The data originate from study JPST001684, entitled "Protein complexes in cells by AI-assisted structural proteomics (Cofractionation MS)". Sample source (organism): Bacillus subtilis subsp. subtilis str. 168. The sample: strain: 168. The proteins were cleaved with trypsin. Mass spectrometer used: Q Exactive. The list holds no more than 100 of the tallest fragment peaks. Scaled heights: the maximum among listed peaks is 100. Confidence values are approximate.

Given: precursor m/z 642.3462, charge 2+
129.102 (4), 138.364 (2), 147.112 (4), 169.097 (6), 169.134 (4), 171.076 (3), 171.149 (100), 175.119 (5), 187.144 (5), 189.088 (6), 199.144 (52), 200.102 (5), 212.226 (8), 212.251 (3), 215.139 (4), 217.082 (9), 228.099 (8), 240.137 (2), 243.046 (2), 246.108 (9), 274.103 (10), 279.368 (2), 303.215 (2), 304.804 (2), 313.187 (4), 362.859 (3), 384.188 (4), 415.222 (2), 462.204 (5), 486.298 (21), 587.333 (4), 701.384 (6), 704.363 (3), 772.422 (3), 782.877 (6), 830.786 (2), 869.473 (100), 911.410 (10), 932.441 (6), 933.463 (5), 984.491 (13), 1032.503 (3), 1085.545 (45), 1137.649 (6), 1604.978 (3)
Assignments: y1-H2O (129.102); y1 (147.112); internal PA (169.097); a2 (171.149); internal TD-CO (189.088); b2 (199.144); internal TD (217.082); internal PANT (384.188); b4 (415.222); y4 (486.298); y5 (587.333); y6 (701.384); y7 (772.422); y8 (869.473); y9 (984.491); y10 (1085.545)
Hits: {"VVTDPANTPLEK": "very strong"}
Modified residues: none | Molecular formula: C56H94N14O20 | Calculated monoisotopic mass: 1282.6769 Da | Share of listed intensity explained: 74% | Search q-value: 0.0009 | Organism: Bacillus subtilis | Observed mass: 1282.678 Da | Order taken from the database: P9-E11